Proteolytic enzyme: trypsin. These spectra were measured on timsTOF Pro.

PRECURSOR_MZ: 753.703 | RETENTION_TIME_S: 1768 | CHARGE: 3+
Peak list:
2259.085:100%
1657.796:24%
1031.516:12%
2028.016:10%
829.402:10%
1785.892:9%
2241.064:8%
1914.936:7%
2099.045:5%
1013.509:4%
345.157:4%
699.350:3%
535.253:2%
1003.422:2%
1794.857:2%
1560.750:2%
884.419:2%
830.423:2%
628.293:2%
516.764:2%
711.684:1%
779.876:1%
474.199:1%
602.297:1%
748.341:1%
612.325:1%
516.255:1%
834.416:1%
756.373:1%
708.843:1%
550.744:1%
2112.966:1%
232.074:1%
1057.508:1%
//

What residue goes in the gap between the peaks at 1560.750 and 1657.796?
The difference is 97.046, which corresponds to proline (P), residue mass 97.053.

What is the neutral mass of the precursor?
2258.087 Da = 3 × (m/z − 1.00728).

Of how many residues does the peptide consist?
It contains 21 residues.

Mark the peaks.
y4 (535.25), y10 (1031.52), y10^2 (516.26), y13^2 +C(+57.02)PK (708.84), y15 +GS (1560.75), y16 +P (1657.80), y16^2 (829.40), y17 +K (1785.89), y18 +E (1914.94), y19 +I (2028.02), y20 +A (2099.05), b2 +C(+57.02)A (232.07), b3 +I (345.16), b4 +E (474.20), b5 +K (602.30), b6 +P (699.35), b7 +G (756.37), b9 +SC(+57.02) (1003.42), b10^2 +P (550.74), b20 (2112.97), y10-H2O (1013.51), p (2259.09)

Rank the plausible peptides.
1. C(+57.02)AIEKPGSC(+57.02)PKPTGAGLC(+57.02)VEK [secure, 99%]

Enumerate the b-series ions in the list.
b2, b3, b4, b5, b6, b7, b9, b10 and b20.

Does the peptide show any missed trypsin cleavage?
Zero.

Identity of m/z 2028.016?
m/z 2028.016 is assigned as y19, that is, the last 19 residues (IEKPGSCPKPTGAGLCVEK), charge 1+.